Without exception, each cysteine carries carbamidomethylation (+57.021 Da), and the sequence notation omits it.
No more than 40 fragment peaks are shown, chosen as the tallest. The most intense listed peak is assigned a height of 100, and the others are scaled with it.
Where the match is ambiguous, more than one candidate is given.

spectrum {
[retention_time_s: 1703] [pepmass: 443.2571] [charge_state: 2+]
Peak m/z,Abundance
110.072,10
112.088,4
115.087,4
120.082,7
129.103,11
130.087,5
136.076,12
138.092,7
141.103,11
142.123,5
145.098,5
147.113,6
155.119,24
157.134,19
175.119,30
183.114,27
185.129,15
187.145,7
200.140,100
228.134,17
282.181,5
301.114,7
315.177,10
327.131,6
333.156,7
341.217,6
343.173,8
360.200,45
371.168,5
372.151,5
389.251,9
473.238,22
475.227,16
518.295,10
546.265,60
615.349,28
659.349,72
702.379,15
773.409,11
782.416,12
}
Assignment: LTVVPNDK
P(correct): 90%
Calculated monoisotopic mass: 884.4967 Da
Backbone bonds with an ion: 2 of 7
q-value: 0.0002
Precursor neutral mass: 884.500 Da
Order not fixed by the main ion series: L1-V4, P5-D7
Fragment ions:
y4 473.24
y1-H2O 129.10
a2 187.15
y1 147.11
y1-NH3 130.09
Further peaks fit a co-eluting peptide: NLLADNAR (2+), giving y1 175.12, b2 228.13, b3 341.22, y3 360.20, y4 475.23, y5 546.27, y6 659.35

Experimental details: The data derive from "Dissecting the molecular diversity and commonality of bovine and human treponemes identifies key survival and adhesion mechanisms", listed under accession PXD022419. Experimental condition: material: cell pellet. Peptides were generated by digestion with trypsin. Spectrometer: Q Exactive.